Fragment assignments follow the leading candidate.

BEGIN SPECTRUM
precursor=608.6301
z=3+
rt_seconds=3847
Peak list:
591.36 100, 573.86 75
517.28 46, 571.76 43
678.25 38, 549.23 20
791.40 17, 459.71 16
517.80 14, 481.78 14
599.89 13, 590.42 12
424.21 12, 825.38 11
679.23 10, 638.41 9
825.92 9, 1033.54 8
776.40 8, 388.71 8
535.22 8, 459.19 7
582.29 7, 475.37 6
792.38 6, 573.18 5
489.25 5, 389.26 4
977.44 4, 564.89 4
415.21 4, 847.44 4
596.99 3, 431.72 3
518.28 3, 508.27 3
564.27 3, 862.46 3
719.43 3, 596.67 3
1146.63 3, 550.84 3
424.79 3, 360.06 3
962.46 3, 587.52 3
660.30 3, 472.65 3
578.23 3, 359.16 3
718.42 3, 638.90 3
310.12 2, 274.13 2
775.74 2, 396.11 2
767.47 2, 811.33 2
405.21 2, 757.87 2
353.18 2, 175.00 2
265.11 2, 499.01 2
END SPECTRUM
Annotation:
m/z 274.13: y_2
m/z 389.26: y_3
m/z 549.23: y_4
m/z 678.25: y_5
m/z 791.40: y_6
m/z 862.46: y_7
m/z 431.72: y_7++
m/z 977.44: y_8
m/z 489.25: y_8++
m/z 475.37: b_2
m/z 719.43: b_4
m/z 776.40: b_5
m/z 388.71: b_5++
m/z 847.44: b_6
m/z 424.21: b_6++
m/z 962.46: b_7
m/z 481.78: b_7++
m/z 1033.54: b_8
m/z 517.28: b_8++
m/z 1146.63: b_9
m/z 573.86: b_9++
m/z 638.41: b_10++
m/z 718.42: b_11++
m/z 825.38: b_13++
m/z 660.30: y_5-H2O
m/z 508.27: b_8-H2O++
m/z 564.89: b_9-H2O++
m/z 679.23: y_5 iso1
m/z 792.38: y_6 iso1
Possible sequences: {"[+304.2071]-AVEDGADALEC[+57.0215]DVR": "99%"}
PTMs: a TMTpro tag on the N-terminus and carbamidomethylation on C11
Monoisotopic mass: 1822.8692 Da
Precursor mass error: -0.4 ppm
Backbone bonds with an ion: 11 of 13
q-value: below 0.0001
Protein match: Glycerophosphoryl diester phosphodiesterase (KY5_3969, A0A291QBX0)
Location: 32-45
Precursor neutral mass: 1822.868 Da

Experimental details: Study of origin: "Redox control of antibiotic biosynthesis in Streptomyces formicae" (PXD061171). Sampled organism(s): Streptomyces formicae. Sample details: material: whole-cell biomass; medium: SFM agar; time: 5 days growth. Peptides were generated by digestion with trypsin. Instrument used: Orbitrap Eclipse. Fragmentation used: CID. Low-resolution MS/MS; allow 0.5 m/z on fragment masses.